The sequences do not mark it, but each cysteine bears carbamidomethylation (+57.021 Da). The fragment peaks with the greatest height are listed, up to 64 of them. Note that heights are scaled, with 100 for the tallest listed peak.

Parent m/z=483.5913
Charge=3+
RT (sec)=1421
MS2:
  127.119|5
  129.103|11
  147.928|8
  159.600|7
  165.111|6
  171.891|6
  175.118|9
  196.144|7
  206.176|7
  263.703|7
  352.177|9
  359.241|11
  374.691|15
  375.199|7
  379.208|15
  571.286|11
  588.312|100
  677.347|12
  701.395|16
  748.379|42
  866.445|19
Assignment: LHQPSNAINDALR, probability 99%
Chemical formula: C61H101N21O20; Monoisotopic mass: 1447.7532 Da; Intensity explained: 70%; Bonds covered: 6 of 12; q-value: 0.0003; Protein's organism: Ferrimicrobium acidiphilum; Neutral mass: 1447.752 Da
Fragment annotation: 175.118 (y1) | 359.241 (y3) | 374.691 (b7++) | 379.208 (b3) | 571.286 (y5-NH3) | 588.312 (y5) | 677.347 (b6) | 701.395 (y6) | 748.379 (b7)

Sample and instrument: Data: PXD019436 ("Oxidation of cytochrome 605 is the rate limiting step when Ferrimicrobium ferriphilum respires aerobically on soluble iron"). Species: Ferrimicrobium acidiphilum DSM 19497. Sample details: strain: DSM 19497; material: cells. Proteolysis was carried out with trypsin. The mass spectrometer used was Orbitrap Fusion, with HCD as the fragmentation method.